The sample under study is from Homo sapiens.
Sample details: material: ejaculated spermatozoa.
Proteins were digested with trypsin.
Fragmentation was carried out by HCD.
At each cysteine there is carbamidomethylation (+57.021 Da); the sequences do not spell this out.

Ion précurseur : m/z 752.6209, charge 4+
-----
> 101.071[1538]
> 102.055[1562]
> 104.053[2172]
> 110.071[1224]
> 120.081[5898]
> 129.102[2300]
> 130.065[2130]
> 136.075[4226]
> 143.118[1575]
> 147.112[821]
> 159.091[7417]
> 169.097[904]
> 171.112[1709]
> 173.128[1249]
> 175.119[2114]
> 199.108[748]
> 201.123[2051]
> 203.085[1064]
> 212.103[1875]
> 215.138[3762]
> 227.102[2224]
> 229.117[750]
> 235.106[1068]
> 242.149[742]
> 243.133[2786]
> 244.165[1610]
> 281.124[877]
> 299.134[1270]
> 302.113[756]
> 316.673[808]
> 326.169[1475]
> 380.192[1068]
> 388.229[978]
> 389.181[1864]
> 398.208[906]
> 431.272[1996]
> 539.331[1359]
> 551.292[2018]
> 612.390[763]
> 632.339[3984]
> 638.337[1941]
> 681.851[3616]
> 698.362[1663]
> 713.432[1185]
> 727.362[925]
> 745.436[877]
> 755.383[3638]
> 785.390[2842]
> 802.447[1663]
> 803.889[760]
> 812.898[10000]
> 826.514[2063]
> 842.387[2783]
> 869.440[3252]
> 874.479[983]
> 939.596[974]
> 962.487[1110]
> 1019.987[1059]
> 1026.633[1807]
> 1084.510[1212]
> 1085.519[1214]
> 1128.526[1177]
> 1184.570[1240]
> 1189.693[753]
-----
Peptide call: IEPNSVSLEDWLDFSSTNVEKADKQR
ID confidence: 0.99
Mods: none; Elemental formula: C130H203N35O47; Monoisotopic mass: 3006.4571 Da; Precursor mass error: -0.9 ppm; Intensity explained: 58%; Backbone bonds with an ion: 14 of 25; Species: Homo sapiens; Order not fixed by the main ion series: I1-E2, P3-V6, L8-E9, S16-V19, K21-D23, K24-Q25
What each peak is: y1 175.119; y3 431.272; y6 745.436; y7 874.479; y11^2+ 638.337; y12^2+ 681.851; y13^2+ 755.383; y14^2+ 812.898; y15^2+ 869.440; y16^2+ 962.487; y17^2+ 1019.987; y20^2+ 1184.570; b2 243.133; b7 727.362; b10 1084.510; y14-H2O^2+ 803.889; a2 215.138; internal SL-CO 173.128; internal EP-CO 199.108; internal SL 201.123; internal PN 212.103; internal EP 227.102; internal LD 229.117; internal FS 235.106; internal PNS-H2O 281.124; internal PNS 299.134; internal DW 302.113; immonium Q 101.071; immonium E 102.055; immonium F 120.081; immonium W 159.091; b10 M+1 1085.519